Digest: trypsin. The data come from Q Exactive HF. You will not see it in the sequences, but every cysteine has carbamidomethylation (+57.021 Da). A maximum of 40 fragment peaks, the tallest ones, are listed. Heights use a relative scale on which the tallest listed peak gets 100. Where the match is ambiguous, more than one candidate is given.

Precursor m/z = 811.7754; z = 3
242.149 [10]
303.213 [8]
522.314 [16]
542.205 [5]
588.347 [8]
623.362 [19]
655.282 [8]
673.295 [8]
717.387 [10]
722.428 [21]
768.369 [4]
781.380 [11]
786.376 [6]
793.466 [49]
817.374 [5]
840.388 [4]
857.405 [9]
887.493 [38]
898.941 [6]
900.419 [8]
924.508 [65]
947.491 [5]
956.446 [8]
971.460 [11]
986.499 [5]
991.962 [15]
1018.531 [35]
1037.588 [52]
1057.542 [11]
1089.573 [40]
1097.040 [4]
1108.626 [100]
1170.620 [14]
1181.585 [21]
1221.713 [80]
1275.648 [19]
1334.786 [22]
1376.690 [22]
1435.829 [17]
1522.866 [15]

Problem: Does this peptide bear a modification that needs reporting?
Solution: No, nothing to report.

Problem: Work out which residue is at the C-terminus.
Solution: Residue: arginine (R).

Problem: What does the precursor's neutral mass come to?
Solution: Result 2432.304 Da; calc: (m/z − 1.00728) × 3.

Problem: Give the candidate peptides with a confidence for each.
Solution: GAIIANPNCSTIIALMAVTPLHR, secure

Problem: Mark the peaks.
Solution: 522.314 -> y4; 623.362 -> y5; 722.428 -> y6; 793.466 -> y7; 924.508 -> y8; 1037.588 -> y9; 1108.626 -> y10; 1221.713 -> y11; 1334.786 -> y12; 1435.829 -> y13; 1522.866 -> y14; 947.491 -> y17²⁺; 242.149 -> b3; 673.295 -> int. PNCSTI

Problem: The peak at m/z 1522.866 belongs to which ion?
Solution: At m/z 1522.866 the ion is y14, which denotes the last 14 residues (STIIALMAVTPLHR), charge 1+.

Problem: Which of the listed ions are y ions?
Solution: y4, y5, y6, y7, y8, y9, y10, y11, y12, y13, y14 and y17.